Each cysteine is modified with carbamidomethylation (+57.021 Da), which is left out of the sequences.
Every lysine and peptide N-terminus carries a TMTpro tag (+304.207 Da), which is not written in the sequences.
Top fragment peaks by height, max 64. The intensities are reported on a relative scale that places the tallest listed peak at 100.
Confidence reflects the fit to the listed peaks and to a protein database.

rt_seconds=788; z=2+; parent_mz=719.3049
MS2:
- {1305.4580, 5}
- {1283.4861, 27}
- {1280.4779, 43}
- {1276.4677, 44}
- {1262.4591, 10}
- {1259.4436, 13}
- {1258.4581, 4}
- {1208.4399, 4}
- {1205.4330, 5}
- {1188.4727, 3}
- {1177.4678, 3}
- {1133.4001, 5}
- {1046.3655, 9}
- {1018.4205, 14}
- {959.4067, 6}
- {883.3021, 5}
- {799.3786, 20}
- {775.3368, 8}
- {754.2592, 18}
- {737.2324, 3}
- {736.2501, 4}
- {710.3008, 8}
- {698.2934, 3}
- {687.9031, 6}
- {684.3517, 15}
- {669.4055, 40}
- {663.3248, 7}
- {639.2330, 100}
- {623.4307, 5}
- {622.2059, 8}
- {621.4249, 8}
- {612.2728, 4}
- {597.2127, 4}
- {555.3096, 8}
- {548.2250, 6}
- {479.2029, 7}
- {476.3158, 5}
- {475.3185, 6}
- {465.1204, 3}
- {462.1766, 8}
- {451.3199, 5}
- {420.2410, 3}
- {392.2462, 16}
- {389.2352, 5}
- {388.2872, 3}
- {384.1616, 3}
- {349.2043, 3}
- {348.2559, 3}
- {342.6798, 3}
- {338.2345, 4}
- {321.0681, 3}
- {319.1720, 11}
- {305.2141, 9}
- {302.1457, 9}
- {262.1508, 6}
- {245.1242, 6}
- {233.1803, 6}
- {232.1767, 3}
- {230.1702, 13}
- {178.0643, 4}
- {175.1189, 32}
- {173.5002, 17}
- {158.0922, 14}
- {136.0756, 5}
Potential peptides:
- SYEDCCGSR 99%
Share of listed intensity explained: 48% | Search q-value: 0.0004 | From protein: WW domain binding protein VOPP1 (Vopp1, B5DEK8) | Position in protein: 41-49 | Species: Rattus norvegicus | Measured neutral mass: 1436.595 Da
Ion assignments:
imm Y: 136.0756
y1-NH3: 158.0922
y1: 175.1189
y2-NH3: 245.1242
y2: 262.1508
y3-NH3: 302.1457
whole tag: 305.2141
y3: 319.1720
int CC: 321.0681
b1: 392.2462
y4-NH3: 462.1766
int CCGS: 465.1204
y4: 479.2029
b2: 555.3096
y5-NH3: 622.2059
y5: 639.2330
b3: 684.3517
precursor-H2O^2: 710.3008
y6-H2O: 736.2501
y6-NH3: 737.2324
y6: 754.2592
b4: 799.3786
y7: 883.3021
b5: 959.4067
y8: 1046.3655

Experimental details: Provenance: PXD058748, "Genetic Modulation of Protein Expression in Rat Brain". This sample is of Rattus norvegicus origin. The sample: material: whole brain. The proteins had been digested by trypsin. Spectra from Orbitrap Fusion, fragmentation method HCD.